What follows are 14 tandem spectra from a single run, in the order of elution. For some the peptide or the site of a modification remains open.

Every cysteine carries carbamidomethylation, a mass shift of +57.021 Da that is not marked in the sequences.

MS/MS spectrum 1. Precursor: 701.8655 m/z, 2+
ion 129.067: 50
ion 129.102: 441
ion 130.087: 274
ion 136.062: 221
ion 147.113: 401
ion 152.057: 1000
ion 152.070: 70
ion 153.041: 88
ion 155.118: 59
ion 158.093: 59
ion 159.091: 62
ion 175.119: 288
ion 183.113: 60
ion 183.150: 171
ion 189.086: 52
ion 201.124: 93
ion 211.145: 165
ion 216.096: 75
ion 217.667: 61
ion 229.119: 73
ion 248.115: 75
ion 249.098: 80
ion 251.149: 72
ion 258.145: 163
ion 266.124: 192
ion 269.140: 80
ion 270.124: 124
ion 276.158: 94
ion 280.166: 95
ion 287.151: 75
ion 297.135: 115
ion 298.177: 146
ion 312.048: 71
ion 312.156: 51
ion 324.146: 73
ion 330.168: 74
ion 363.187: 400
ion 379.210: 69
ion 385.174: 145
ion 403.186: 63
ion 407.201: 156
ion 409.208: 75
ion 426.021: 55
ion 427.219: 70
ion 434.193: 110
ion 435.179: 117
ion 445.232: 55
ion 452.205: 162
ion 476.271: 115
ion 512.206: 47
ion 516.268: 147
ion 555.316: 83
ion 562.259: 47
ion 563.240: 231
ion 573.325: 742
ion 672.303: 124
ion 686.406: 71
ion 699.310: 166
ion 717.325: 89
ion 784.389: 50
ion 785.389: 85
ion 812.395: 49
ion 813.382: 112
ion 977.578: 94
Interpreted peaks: [(147.113, "y1+ +K"), (276.158, "y2+ +E"), (363.187, "y3+ +S"), (476.271, "y4+ +L"), (573.325, "y5+ +P"), (686.406, "y6+ +I"), (452.205, "b3+ +QWH"), (717.325, "b5+ +QH"), (129.102, "y1-H2O+"), (130.087, "y1-NH3+"), (258.145, "y2-H2O+"), (555.316, "y5-H2O+"), (297.135, "b2-H2O+"), (434.193, "b3-H2O+"), (435.179, "b3-NH3+"), (562.259, "b4-H2O+"), (563.240, "b4-NH3+"), (699.310, "b5-H2O+"), (812.395, "b6-H2O+"), (813.382, "b6-NH3+"), (407.201, "b6-NH3++"), (287.151, "a2+"), (183.113, "internal-LS-H2O"), (183.150, "internal-IP-CO"), (201.124, "internal-LS"), (211.145, "internal-IP"), (251.149, "internal-HI"), (266.124, "internal-HQ"), (280.166, "internal-PLS-H2O"), (298.177, "internal-PLS"), (312.156, "internal-LSE-H2O"), (324.146, "internal-WH"), (330.168, "internal-LSE"), (379.210, "internal-QHI"), (403.186, "internal-HQH"), (427.219, "internal-PLSE"), (516.268, "internal-HQHI"), (159.091, "immonium W")]
Top hit: QWHQHIPLSEK
How sure: firm, 98%
Could also be: none
Elemental formula: C64H95N19O17
Bond coverage: 7 of 10
Order not shown by the fragments: Q1-H3, Q4-H5

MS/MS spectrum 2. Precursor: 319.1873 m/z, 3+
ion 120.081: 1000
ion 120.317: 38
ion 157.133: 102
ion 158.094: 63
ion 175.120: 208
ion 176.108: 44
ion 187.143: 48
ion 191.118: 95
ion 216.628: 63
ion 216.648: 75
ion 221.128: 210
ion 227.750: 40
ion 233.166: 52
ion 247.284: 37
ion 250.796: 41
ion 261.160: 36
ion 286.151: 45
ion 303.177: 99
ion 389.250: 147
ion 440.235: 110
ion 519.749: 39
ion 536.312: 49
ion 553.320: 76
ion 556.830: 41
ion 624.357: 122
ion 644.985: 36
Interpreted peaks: [(175.120, "y1+ +R"), (303.177, "y2+ +Q"), (440.235, "y3+ +H"), (553.320, "y4+ +L"), (624.357, "y5+ +A"), (158.094, "y1-NH3+"), (286.151, "y2-NH3+"), (191.118, "a2+"), (233.166, "internal-FL-CO"), (261.160, "internal-FL"), (120.081, "immonium F")]
Top hit: AFLALHQR
How sure: firm, 99%
Could also be: none
Elemental formula: C44H70N14O10
Bond coverage: 5 of 7
Order not shown by the fragments: A1-L3

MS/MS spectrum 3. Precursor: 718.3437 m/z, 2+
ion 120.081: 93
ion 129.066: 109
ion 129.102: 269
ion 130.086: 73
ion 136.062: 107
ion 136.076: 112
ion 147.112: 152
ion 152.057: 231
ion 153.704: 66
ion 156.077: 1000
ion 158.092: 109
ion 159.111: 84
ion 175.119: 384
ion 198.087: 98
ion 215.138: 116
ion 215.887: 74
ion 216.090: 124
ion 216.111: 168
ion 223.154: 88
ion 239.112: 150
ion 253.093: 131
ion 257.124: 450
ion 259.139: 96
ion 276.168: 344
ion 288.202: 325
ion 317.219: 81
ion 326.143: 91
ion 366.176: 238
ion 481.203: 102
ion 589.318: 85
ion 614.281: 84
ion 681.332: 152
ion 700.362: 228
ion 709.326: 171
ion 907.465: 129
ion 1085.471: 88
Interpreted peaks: [(156.077, "y1+ +H"), (614.281, "y5+"), (129.066, "b2+ +GA"), (257.124, "b3+ +Q"), (709.326, "b7+"), (239.112, "b3-H2O+"), (326.143, "b4-H2O+"), (681.332, "a7+"), (366.176, "internal-IDH"), (481.203, "internal-DHID")]
Top hit: GAQSIDHIDIETH
How sure: good, 90%
Could also be: none
Elemental formula: C60H94N18O23
Bond coverage: 5 of 12
Order not shown by the fragments: G1-A2, S4-H7, D9-T12

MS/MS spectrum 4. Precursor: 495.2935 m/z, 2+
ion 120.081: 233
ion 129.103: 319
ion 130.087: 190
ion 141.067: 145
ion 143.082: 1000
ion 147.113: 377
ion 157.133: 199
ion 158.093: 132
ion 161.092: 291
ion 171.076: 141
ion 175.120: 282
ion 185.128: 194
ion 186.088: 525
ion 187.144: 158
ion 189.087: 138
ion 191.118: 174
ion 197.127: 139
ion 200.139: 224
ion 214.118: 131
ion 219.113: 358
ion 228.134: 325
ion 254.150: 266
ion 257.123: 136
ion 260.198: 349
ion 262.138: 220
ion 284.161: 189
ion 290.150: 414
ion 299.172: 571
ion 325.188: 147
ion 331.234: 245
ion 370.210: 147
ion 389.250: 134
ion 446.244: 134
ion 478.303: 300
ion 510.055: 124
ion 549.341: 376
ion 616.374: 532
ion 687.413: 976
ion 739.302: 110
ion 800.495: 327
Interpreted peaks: [(147.113, "y1+ +K"), (260.198, "y2+ +L"), (331.234, "y3+ +A"), (478.303, "y4+ +F"), (549.341, "y5+ +A"), (143.082, "b2+ +AA"), (214.118, "b3+ +A"), (129.103, "y1-H2O+"), (130.087, "y1-NH3+"), (257.123, "internal-AAN"), (290.150, "internal-AFA"), (299.172, "internal-ANI"), (370.210, "internal-AANI"), (446.244, "internal-NIAF"), (120.081, "immonium F")]
Top hit: AAANIAFALK
How sure: firm, 99%
Could also be: none
Elemental formula: C46H76N12O12
Bond coverage: 7 of 9
Order not shown by the fragments: N4-I5

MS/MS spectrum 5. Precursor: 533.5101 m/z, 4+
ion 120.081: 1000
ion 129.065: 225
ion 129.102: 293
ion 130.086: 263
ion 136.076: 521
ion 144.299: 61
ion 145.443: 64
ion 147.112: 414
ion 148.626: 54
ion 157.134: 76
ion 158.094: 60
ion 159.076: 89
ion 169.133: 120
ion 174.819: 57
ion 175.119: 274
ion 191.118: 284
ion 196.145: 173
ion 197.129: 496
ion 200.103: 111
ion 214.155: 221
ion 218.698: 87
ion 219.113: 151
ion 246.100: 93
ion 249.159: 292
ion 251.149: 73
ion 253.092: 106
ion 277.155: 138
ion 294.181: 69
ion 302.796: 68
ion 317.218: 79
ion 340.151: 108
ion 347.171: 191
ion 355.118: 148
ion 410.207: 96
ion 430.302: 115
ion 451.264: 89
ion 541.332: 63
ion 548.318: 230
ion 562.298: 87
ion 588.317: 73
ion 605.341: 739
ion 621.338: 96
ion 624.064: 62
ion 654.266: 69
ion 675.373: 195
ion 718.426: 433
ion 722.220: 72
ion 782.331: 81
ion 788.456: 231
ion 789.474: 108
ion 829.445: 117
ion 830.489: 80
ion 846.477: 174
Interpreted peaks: [(147.112, "y1+ +K"), (317.218, "y3+ +GL"), (430.302, "y4+ +L"), (355.118, "b3+ +GCH"), (654.266, "b6+ +LDA"), (782.331, "b7+ +Q"), (129.102, "y1-H2O+"), (130.086, "y1-NH3+"), (541.332, "y5-NH3+")]
Top hit: GCHLDAQMVHDATHQLGLK
How sure: good, 90%
Could also be: none
Elemental formula: C89H143N29O28S2
Bond coverage: 6 of 18
Order not shown by the fragments: G1-H3, L4-A6, M8-Q15, G17-L18

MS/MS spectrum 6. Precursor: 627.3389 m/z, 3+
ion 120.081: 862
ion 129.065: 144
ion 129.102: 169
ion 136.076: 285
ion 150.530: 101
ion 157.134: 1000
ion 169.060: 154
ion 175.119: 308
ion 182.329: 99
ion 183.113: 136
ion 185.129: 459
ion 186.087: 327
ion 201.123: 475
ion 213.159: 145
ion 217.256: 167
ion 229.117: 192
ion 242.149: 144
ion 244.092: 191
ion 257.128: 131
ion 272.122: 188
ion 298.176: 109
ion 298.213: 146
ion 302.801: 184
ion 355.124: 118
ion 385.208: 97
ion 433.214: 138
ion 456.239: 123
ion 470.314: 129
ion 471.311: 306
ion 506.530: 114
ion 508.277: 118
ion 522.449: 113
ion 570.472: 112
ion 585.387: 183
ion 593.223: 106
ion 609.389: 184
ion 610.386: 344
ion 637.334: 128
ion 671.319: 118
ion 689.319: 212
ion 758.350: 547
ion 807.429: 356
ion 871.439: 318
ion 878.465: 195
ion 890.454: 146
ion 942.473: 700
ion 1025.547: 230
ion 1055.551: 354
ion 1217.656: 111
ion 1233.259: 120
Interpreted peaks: [(175.119, "y1+ +R"), (433.214, "y4+ +GNS"), (671.319, "y6+ +TH"), (758.350, "y7+ +S"), (871.439, "y8+ +I"), (942.473, "y9+ +A"), (1055.551, "y10+ +L"), (185.129, "b2+ +AL"), (242.149, "b3+ +G"), (807.429, "b9-H2O+"), (157.134, "a2+"), (244.092, "internal-AGD"), (272.122, "internal-GDV"), (298.213, "internal-LLA"), (385.208, "internal-GDVL")]
Top hit: ALGQAGDVLLAISTHGNSR
How sure: firm, 99%
Could also be: none
Elemental formula: C79H134N26O27
Bond coverage: 9 of 18
Order not shown by the fragments: A1-L2, Q4-L9, T14-H15, G16-S18

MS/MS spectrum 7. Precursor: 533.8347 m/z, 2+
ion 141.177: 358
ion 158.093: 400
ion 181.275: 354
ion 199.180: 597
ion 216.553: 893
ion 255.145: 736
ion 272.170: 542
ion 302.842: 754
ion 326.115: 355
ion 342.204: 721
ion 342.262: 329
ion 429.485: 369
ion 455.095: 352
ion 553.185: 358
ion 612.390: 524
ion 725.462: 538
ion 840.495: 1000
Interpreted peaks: [(272.170, "y2+ +PR"), (612.390, "y5+ +LNI"), (725.462, "y6+ +L"), (840.495, "y7+ +D"), (342.204, "b3+ +ILD"), (158.093, "y1-NH3+"), (255.145, "y2-NH3+"), (199.180, "a2+")]
Top hit: ILDLLNIPR
How sure: firm, 99%
Could also be: none
Elemental formula: C49H87N13O13
Bond coverage: 4 of 8
Order not shown by the fragments: L5-I7, P8-R9

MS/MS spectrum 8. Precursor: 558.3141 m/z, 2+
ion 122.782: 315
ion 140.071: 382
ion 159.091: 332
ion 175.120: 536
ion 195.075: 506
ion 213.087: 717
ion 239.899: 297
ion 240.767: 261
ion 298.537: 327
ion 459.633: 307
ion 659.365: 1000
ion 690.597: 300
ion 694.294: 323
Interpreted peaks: [(175.120, "y1+ +R"), (659.365, "y5+"), (213.087, "b2-H2O+"), (159.091, "immonium W")]
Top hit: ETLLAWLNR
How sure: good, 90%
Could also be: none
Elemental formula: C51H82N14O14
Bond coverage: 2 of 8
Order not shown by the fragments: E1-L4, A5-N8

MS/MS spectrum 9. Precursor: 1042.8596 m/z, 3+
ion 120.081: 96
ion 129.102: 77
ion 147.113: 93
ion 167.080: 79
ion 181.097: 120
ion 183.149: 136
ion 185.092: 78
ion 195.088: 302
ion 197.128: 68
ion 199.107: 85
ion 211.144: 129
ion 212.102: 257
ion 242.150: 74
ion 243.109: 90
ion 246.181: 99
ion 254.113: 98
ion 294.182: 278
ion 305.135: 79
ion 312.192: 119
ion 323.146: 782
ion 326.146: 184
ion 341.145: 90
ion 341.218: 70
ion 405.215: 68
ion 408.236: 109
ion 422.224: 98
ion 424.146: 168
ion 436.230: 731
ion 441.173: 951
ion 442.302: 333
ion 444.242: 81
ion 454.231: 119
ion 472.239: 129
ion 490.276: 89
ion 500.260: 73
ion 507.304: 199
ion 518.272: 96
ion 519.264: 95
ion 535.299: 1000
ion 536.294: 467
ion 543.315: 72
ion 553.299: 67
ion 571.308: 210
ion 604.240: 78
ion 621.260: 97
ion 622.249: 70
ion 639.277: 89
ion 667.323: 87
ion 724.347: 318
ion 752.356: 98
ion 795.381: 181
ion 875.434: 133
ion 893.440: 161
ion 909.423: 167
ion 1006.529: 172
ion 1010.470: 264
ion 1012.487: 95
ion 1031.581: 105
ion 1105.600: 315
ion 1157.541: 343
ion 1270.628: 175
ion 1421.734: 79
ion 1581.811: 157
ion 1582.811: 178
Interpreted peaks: [(147.113, "y1+ +K"), (294.182, "y2+ +F"), (667.323, "y5+ +MNQ"), (724.347, "y6+ +G"), (795.381, "y7+ +A"), (909.423, "y8+ +N"), (1010.470, "y9+ +T"), (1157.541, "y10+ +F"), (1270.628, "y11+ +L"), (1581.811, "y14+ +PTL"), (195.088, "b2+ +GH"), (323.146, "b3+ +Q"), (436.230, "b4+ +I"), (535.299, "b5+ +V"), (893.440, "b9+"), (1006.529, "b10+ +L"), (1105.600, "b11+ +V"), (553.299, "b11++"), (129.102, "y1-H2O+"), (405.215, "y3-NH3+"), (305.135, "b3-H2O+"), (518.272, "b5-NH3+"), (875.434, "b9-H2O+"), (408.236, "a4+"), (507.304, "a5+"), (167.080, "internal-PS-H2O"), (181.097, "internal-PT-H2O"), (185.092, "internal-PS"), (197.128, "internal-VP"), (199.107, "internal-PT"), (212.102, "internal-PN"), (242.150, "internal-QI"), (243.109, "internal-NQ"), (312.192, "internal-PTL"), (326.146, "internal-PNN"), (341.218, "internal-QIV"), (441.173, "internal-PNND"), (472.239, "internal-PSSSL"), (571.308, "internal-PSSSLV"), (639.277, "internal-PNNDPT"), (120.081, "immonium F"), (1582.811, "y14+ M+1")]
Top hit: GHQIVPSSSLVPNNDPTLLFTNAGMNQFK
How sure: firm, 99%
Could also be: none
Elemental formula: C138H216N38O43S
Bond coverage: 17 of 28
Order not shown by the fragments: G1-H2, P6-S9, P12-D15, P16-L18, M25-Q27

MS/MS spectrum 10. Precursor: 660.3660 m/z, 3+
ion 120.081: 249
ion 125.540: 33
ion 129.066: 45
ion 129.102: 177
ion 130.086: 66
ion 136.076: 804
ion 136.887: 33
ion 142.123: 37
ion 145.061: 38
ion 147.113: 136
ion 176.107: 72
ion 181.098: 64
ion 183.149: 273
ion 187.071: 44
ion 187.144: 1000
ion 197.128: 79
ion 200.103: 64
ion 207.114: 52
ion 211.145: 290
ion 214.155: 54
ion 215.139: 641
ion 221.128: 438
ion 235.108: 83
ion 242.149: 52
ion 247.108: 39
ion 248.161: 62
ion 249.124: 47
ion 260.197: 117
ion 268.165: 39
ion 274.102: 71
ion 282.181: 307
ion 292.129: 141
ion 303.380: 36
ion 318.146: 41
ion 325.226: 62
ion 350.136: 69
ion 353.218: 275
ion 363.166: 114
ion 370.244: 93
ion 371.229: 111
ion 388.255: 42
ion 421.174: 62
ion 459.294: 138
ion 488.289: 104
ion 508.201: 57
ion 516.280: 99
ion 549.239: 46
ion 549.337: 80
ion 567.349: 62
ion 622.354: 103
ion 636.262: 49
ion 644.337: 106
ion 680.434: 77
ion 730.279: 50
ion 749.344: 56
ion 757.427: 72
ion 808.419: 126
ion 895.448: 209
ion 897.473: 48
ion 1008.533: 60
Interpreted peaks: [(147.113, "y1+ +K"), (260.197, "y2+ +I"), (388.255, "y3+ +Q"), (459.294, "y4+ +A"), (622.354, "y5+ +Y"), (808.419, "y7+ +GE"), (895.448, "y8+ +S"), (1008.533, "y9+ +I"), (215.139, "b2+ +TL"), (680.434, "b7+"), (129.102, "y1-H2O+"), (130.086, "y1-NH3+"), (370.244, "y3-H2O+"), (371.229, "y3-NH3+"), (197.128, "b2-H2O+"), (187.144, "a2+"), (145.061, "internal-SG"), (183.149, "internal-LP-CO"), (187.071, "internal-GE"), (200.103, "internal-AQ"), (207.114, "internal-AY-CO"), (211.145, "internal-LP"), (214.155, "internal-QI-CO"), (235.108, "internal-AY"), (242.149, "internal-QI"), (274.102, "internal-SGE"), (282.181, "internal-PLA"), (292.129, "internal-YQ"), (350.136, "internal-GEY"), (353.218, "internal-PLAA"), (363.166, "internal-AYQ"), (421.174, "internal-GEYA"), (516.280, "internal-PLAAY"), (644.337, "internal-PLAAYQ"), (136.076, "immonium Y")]
Top hit: TLLPLAAYQISGEYAQIK
How sure: firm, 99%
Could also be: none
Elemental formula: C92H147N21O27
Bond coverage: 10 of 17
Order not shown by the fragments: T1-L2, L3-A7, Y8-Q9, G12-E13

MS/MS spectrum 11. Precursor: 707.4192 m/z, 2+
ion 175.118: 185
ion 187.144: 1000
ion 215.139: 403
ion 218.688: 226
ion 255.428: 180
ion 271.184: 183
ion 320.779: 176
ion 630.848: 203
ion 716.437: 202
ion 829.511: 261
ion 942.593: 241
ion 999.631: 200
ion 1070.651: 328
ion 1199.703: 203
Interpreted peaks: [(175.118, "y1+ +R"), (716.437, "y6+"), (829.511, "y7+ +L"), (942.593, "y8+ +I"), (999.631, "y9+ +G"), (1070.651, "y10+ +A"), (1199.703, "y11+ +E"), (215.139, "b2+ +TL"), (187.144, "a2+")]
Top hit: TLEAGILVSELIR
How sure: firm, 99%
Could also be: none
Elemental formula: C63H112N16O20
Bond coverage: 7 of 12
Order not shown by the fragments: T1-L2, V8-I12

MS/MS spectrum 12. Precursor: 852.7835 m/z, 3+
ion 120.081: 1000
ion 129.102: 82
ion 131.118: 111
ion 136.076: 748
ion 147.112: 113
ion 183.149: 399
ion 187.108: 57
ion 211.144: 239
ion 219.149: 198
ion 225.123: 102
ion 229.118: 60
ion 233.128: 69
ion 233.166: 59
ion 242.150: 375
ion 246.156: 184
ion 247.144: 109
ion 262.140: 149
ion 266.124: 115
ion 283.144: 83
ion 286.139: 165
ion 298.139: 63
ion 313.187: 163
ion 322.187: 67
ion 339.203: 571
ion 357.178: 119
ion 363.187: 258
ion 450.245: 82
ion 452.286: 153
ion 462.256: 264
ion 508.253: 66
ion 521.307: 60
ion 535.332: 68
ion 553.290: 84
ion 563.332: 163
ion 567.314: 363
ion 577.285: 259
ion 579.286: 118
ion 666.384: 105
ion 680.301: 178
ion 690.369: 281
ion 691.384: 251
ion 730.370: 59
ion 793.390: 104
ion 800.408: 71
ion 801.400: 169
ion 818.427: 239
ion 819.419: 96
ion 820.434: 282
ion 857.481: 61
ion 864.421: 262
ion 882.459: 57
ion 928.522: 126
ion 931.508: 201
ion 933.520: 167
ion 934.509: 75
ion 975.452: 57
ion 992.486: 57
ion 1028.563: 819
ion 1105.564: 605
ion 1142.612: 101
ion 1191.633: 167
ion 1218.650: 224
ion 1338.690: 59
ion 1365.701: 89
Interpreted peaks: [(147.112, "y1+ +K"), (262.140, "y2+ +D"), (363.187, "y3+ +T"), (462.256, "y4+ +V"), (577.285, "y5+ +D"), (690.369, "y6+ +L"), (818.427, "y7+ +Q"), (931.508, "y8+ +L"), (1028.563, "y9+ +P"), (1191.633, "y10+ +Y"), (1338.690, "y11+ +F"), (242.150, "b2+ +LQ"), (313.187, "b3+ +A"), (563.332, "b5+ +LH"), (691.384, "b6+ +Q"), (820.434, "b7+ +E"), (933.520, "b8+ +L"), (1105.564, "b10+ +GD"), (553.290, "b10++"), (1218.650, "b11+ +L"), (1365.701, "b12+ +F"), (129.102, "y1-H2O+"), (800.408, "y7-H2O+"), (801.400, "y7-NH3+"), (225.123, "b2-NH3+"), (535.332, "a5+"), (183.149, "internal-PL-CO"), (211.144, "internal-PL"), (229.118, "internal-DL"), (266.124, "internal-HQ"), (286.139, "internal-LGD"), (322.187, "internal-ALH"), (339.203, "internal-PLQ"), (357.178, "internal-QLD"), (450.245, "internal-QALH"), (452.286, "internal-PLQL"), (508.253, "internal-LHQE"), (567.314, "internal-PLQLD"), (666.384, "internal-PLQLDV"), (120.081, "immonium F"), (136.076, "immonium Y")]
Top hit: LQALHQELGDLFYPLQLDVTDK
How sure: firm, 99%
Could also be: none
Elemental formula: C117H182N28O36
Bond coverage: 18 of 21
Order not shown by the fragments: L1-Q2, L4-H5, G9-D10

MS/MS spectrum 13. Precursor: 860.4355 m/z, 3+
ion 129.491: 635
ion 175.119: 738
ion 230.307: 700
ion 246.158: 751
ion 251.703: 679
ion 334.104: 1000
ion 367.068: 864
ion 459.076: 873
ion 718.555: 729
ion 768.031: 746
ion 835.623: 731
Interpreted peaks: [(175.119, "y1+ +R"), (246.158, "y2+ +A"), (334.104, "b3+ +DM[Oxidation]A")]
Top hit: DM[Oxidation]ALEDVLIVTAEVDENLYLAAR
How sure: tentative, 60%
Could also be: none

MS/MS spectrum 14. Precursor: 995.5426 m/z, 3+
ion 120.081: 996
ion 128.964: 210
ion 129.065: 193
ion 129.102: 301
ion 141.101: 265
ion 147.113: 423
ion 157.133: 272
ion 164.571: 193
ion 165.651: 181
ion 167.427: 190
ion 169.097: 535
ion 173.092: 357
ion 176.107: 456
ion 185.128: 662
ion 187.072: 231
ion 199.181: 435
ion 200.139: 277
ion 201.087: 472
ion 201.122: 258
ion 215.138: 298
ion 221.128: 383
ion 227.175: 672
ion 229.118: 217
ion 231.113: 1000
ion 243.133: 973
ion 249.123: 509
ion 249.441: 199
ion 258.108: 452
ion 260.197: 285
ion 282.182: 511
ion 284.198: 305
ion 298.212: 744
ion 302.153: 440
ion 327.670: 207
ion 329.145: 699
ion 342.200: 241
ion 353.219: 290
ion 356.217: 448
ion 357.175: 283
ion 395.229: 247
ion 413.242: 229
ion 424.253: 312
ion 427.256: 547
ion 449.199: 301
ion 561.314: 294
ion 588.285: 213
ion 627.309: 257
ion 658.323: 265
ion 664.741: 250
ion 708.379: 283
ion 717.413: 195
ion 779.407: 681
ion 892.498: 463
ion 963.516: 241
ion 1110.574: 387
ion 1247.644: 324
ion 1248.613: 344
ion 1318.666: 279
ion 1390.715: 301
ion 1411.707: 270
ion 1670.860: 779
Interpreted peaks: [(147.113, "y1+ +K"), (260.197, "y2+ +L"), (779.407, "y6+"), (963.516, "y8+ +AI"), (1110.574, "y9+ +F"), (1247.644, "y10+ +H"), (1318.666, "y11+ +A"), (1670.860, "y15+"), (249.123, "b2+ +FT"), (449.199, "b4+ +AE"), (129.102, "y1-H2O+"), (231.113, "b2-H2O+"), (302.153, "b3-H2O+"), (658.323, "b6-H2O+"), (221.128, "a2+"), (282.182, "internal-PAL"), (284.198, "internal-VLA"), (298.212, "internal-LAL"), (329.145, "internal-AEQ"), (342.200, "internal-LEV"), (353.219, "internal-PALA"), (356.217, "internal-LLE"), (357.175, "internal-EQV"), (424.253, "internal-PALAA"), (427.256, "internal-ALLE"), (561.314, "internal-PALAAH"), (120.081, "immonium F")]
Top hit: FTAEQVLALLEVPALAAHFAIFENELK
How sure: good, 90%
Could also be: none
Elemental formula: C141H218N32O39
Bond coverage: 10 of 26
Order not shown by the fragments: F1-T2, A3-E4, Q5-V12, P13-A16, A20-I21, F22-E25

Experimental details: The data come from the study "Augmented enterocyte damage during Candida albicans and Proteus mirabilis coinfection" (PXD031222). Species listed for the study: Candida albicans and Proteus mirabilis HI4320. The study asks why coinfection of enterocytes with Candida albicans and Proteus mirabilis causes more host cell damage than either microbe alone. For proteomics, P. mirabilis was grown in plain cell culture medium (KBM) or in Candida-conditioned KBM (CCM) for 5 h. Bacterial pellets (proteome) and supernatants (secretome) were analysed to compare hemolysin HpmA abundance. Conditions of this sample: strain: HI4320; medium: KBM cell culture medium; treatment: none (unconditioned medium); time: 5 h. Cleaved with trypsin. Instrument: Q Exactive HF.